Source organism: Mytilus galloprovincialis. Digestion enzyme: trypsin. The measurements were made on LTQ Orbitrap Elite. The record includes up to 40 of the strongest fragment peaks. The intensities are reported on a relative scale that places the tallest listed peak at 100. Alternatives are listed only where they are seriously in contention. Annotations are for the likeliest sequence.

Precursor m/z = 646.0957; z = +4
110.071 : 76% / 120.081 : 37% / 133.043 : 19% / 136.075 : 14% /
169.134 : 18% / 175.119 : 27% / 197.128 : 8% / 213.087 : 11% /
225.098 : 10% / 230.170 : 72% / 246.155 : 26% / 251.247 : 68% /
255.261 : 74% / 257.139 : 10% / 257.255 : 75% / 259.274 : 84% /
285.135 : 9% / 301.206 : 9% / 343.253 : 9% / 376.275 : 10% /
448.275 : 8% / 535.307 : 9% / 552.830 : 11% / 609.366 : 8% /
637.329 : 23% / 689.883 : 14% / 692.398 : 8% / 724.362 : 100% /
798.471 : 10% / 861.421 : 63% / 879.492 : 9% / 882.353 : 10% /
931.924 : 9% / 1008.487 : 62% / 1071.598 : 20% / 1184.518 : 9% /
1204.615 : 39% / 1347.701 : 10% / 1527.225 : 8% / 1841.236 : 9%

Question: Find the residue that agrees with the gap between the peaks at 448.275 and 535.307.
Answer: Observed 87.032, residue mass 87.032, matched to serine (S).

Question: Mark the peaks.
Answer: imm(H) (110.071); imm(F) (120.081); imm(C(cam)) (133.043); imm(Y) (136.075); internal PV-28 (169.134); y1 (175.119); internal PV (197.128); internal PD (213.087); internal HS (225.098); cleaved tag (230.170); y2 (246.155); internal FH-28 (257.139); internal FH (285.135); b1 (301.206); b2 (448.275); b3 (535.307); b6(2+) (552.830); b7(2+) (609.366); y5 (637.329); y6 (724.362); y7 (861.421); y8 (1008.487); y10 (1204.615)

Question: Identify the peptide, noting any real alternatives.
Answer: [TMT6plex]-AFSK[TMT6plex]PDLC[Carbamidomethyl]PVFHSYVEAR 99%

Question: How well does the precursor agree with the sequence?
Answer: Computed m/z 646.0964, giving -1.1 ppm error.